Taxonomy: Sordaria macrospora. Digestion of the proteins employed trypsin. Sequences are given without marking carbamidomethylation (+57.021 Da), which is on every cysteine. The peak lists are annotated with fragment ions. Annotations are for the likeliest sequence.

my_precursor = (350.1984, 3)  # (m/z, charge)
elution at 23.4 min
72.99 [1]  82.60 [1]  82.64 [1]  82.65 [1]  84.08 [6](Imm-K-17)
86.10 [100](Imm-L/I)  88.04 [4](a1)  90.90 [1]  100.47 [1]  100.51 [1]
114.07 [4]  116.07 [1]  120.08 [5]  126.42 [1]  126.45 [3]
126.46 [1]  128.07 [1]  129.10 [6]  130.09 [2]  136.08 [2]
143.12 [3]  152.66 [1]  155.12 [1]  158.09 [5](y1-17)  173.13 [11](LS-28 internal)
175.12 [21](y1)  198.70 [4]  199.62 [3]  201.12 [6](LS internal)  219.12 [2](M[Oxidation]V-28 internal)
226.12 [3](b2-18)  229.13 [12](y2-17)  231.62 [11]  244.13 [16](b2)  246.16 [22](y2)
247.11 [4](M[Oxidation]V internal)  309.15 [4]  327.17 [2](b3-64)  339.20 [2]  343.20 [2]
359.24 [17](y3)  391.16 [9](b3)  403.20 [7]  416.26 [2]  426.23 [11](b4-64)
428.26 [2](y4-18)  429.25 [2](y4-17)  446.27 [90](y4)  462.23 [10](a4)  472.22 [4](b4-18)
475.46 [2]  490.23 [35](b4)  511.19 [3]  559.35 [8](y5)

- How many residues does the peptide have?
  The peptide has 9 residues.

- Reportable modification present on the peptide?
  Yes. Mods: oxidation on M3.

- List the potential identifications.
  DKM[Oxidation]VLSLAR (0.99)